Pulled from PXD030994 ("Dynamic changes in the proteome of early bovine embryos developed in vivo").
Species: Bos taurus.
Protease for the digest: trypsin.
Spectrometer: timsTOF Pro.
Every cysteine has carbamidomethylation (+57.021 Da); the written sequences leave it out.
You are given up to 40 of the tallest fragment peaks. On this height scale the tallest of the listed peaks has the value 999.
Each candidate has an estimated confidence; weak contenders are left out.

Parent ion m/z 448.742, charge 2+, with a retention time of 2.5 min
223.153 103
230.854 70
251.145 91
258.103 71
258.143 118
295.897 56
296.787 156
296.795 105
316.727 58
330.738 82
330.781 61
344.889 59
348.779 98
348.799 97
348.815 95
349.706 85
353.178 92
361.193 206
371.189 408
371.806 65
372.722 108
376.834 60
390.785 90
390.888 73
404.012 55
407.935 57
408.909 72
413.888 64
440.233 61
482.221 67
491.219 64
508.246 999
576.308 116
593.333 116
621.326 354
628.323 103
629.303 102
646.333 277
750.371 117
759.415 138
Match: HLQELEK
Match probability: 99%
Share of listed intensity explained: 62%
Backbone bonds with an ion: 5 of 6
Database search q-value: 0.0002
From protein: Apolipoprotein F (APOF, A0ABZ3NNH3)
Protein positions: 149-155
Observed mass: 895.469 Da
Labelled peaks: 223.153: a2, 251.145: b2, 258.143: y2-H2O, 353.178: int. LQE-H2O, 361.193: b3-H2O, 371.189: int. LQE, 491.219: b4-NH3, 508.246: b4, 593.333: a5, 621.326: b5, 628.323: y5-H2O, 629.303: y5-NH3, 646.333: y5, 750.371: b6, 759.415: y6